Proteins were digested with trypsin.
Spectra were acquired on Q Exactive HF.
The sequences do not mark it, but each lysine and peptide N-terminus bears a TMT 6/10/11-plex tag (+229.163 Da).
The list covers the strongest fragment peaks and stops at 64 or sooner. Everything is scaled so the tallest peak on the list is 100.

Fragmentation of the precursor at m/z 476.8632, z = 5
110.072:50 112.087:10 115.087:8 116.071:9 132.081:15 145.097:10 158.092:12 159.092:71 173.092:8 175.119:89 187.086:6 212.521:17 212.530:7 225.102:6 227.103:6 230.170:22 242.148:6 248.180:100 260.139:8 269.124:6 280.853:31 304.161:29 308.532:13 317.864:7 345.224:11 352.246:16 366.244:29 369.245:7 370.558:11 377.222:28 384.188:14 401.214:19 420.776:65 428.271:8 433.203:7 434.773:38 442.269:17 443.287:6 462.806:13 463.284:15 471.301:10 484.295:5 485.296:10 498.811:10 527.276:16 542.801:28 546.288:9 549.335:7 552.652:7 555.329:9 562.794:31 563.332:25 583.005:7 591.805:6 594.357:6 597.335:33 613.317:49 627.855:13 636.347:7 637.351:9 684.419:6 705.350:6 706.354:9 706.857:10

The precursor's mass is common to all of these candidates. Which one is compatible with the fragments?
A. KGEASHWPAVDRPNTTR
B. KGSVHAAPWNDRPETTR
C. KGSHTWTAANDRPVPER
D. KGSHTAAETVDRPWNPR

(C)

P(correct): 99%
Ion assignments: 175.12 = y1 | 304.16 = y2 | 401.21 = y3 | 597.34 = y5 | 377.22 = y6(2+) | 527.28 = y9(2+) | 562.79 = y10(2+) | 613.32 = y11(2+) | 706.35 = y12(2+) | 366.24 = b3(2+) | 434.77 = b4(2+) | 485.30 = b5(2+) | 158.09 = y1-NH3 | 384.19 = y3-NH3 | 145.10 = int TA-CO | 173.09 = int TA | 227.10 = int PE | 110.07 = imm H | 112.09 = imm R-NH3 | 159.09 = imm W | 230.17 = whole tag | 706.86 = y12(2+)+i